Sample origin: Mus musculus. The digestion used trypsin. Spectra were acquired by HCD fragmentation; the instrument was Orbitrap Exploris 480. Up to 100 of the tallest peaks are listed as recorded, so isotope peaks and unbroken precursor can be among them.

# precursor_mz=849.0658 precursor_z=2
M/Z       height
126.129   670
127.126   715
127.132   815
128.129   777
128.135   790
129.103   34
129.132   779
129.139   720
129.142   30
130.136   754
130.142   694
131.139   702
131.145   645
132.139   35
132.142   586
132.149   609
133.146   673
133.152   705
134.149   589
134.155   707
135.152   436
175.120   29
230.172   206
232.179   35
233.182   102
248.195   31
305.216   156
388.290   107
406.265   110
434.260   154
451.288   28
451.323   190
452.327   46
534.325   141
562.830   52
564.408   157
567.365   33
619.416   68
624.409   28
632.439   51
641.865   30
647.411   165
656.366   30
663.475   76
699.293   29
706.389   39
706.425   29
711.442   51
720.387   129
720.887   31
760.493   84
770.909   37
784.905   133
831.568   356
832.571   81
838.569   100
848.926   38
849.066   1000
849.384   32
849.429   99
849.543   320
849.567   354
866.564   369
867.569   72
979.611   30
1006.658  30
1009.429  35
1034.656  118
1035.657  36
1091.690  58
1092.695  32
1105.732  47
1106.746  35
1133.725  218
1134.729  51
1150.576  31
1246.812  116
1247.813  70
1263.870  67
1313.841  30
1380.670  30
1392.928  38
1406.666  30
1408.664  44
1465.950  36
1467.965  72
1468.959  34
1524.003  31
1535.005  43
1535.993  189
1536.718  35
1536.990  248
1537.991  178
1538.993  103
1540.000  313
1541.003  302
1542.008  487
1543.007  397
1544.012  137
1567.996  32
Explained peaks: 849.066 = precursor++ | 127.132 = reporter | 128.135 = reporter | 129.132 = reporter | 128.129 = reporter | 130.136 = reporter | 129.139 = reporter | 127.126 = reporter | 134.155 = reporter | 133.152 = reporter | 131.139 = reporter | 130.142 = reporter | 133.146 = reporter | 126.129 = reporter | 131.145 = reporter | 132.149 = reporter | 134.149 = reporter | 132.142 = reporter | 135.152 = reporter | 866.564 = b2 | 831.568 = y5 | 1133.725 = b5 | 451.323 = y1 | 564.408 = y2 | 305.216 = intact tag | 434.260 = b1 | 1034.656 = b4 | 1246.812 = b6 | 406.265 = a1 | 838.569 = a2 | 832.571 = y5 iso1 | 663.475 = y3 | 867.569 = b2 iso1 | 1247.813 = b6 iso1 | 1263.870 = y6 | 1134.729 = b5 iso1 | 632.439 = y6++ | 1105.732 = a5 | 452.327 = y1 iso1 | 1035.657 = b4 iso1 | 132.139 = reporter | 567.365 = b5++ | 1006.658 = a4 | 129.142 = reporter
What it could be:
* (tmtpro)-EK(tmtpro)PAVLK(tmtpro): 0.85
PTMs: a TMTpro tag on the N-terminus, a TMTpro tag on K2 and a TMTpro tag on K7
Theoretical neutral mass: 1696.1069 Da
Precursor mass error: +6.0 ppm
Explained intensity: 75%
Bond coverage: 5 of 6
Taxon: Mus musculus
Precursor neutral mass: 1696.117 Da
Residues the ladder does not order: P3-A4